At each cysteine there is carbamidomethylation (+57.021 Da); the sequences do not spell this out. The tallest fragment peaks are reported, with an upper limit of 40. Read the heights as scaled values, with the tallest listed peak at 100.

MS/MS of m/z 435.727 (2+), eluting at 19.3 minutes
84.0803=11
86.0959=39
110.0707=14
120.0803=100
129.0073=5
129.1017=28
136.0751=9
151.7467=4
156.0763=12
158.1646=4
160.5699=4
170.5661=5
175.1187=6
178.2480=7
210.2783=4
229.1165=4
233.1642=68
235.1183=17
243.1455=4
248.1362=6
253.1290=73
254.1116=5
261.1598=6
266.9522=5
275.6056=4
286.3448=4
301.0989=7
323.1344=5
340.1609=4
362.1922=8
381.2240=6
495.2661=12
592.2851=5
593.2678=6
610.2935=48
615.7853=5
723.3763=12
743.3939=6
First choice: FIDNKPH
Reliability: 99%
Formula: C40H59N11O11
Theoretical neutral mass: 869.4396 Da
Cleavages seen: 6 of 6
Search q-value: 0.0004
Observed mass: 869.439 Da
Interpreted peaks: 120.0803: F immonium | 253.1290: y2 | 233.1642: a2 | 610.2935: y5 | 86.0959: L/I immonium | 235.1183: y2-H2O | 110.0707: H immonium | 723.3763: y6 | 156.0763: y1 | 495.2661: y4 | 84.0803: K-NH3 immonium | 362.1922: y6^2 | 593.2678: y5-NH3 | 381.2240: y3 | 261.1598: b2 | 248.1362: y4^2 | 592.2851: y5-H2O | 229.1165: int(ID) | 243.1455: b2-H2O

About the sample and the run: Sampled organism(s): Prevotella intermedia ATCC 25611 = DSM 20706. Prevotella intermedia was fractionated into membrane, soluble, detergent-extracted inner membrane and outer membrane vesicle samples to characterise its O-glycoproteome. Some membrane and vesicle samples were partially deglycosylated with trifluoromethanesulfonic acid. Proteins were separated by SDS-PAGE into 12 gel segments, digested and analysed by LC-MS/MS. Sample details: strain: ATCC 25611. Enzyme: trypsin. Data acquired on Orbitrap Fusion Lumos.